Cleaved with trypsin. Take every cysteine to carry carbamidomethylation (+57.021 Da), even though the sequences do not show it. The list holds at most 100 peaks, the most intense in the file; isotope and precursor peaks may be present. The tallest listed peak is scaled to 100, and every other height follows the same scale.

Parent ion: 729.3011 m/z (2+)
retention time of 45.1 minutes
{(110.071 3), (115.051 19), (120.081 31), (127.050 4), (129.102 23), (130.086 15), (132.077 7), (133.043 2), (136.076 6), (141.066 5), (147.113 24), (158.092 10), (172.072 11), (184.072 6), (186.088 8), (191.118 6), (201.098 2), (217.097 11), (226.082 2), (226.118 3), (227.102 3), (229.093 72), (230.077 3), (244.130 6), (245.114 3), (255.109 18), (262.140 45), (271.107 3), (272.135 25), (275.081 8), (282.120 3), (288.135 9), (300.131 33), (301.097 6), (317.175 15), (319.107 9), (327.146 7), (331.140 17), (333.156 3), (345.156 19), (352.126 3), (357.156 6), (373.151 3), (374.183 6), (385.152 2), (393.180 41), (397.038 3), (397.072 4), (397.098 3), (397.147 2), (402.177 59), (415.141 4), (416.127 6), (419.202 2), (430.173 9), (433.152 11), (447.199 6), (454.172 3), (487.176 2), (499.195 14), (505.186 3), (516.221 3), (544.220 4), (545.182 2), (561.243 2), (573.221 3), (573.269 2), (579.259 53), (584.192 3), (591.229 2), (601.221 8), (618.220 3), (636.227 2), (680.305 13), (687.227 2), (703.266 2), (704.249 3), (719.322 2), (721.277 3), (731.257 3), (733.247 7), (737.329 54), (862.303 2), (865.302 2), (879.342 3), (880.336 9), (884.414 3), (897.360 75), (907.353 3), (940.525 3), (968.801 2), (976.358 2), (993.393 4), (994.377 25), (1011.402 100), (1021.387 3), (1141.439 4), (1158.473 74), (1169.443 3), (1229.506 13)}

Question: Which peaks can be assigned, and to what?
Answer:
115.051	b2
120.081	imm F
129.102	y1-H2O
130.086	y1-NH3
133.043	imm C(cam)
147.113	y1
158.092	NA-CO internal
172.072	GN internal
186.088	NA internal
201.098	a3
229.093	b3
244.130	y2-H2O
245.114	y2-NH3
262.140	y2
272.135	a4
275.081	NC internal
282.120	b4-H2O
288.135	TW internal
300.131	b4
301.097	CGT-H2O internal
319.107	CGT internal
327.146	GTW-H2O internal
333.156	NAF internal
345.156	GTW internal
393.180	y3
419.202	a5
430.173	b5-NH3
433.152	WMD internal
447.199	b5
505.186	CGTW internal
544.220	b6-NH3
561.243	b6
579.259	y4
680.305	y5
703.266	b7-H2O
704.249	b7-NH3
719.322	y6-H2O
721.277	b7
737.329	y6
879.342	b9
880.336	y7-NH3
897.360	y7
993.393	y8-H2O
994.377	y8-NH3
1011.402	y8
1141.439	y9-NH3
1158.473	y9
1229.506	y10

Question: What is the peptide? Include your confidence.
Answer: {"GGNAFNCGTWMDK": "99%"}

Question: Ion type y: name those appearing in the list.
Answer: y1, y2, y3, y4, y5, y6, y7, y8, y9 and y10.

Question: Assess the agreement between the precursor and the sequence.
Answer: Theory gives m/z 729.3005; the error is then +0.9 ppm.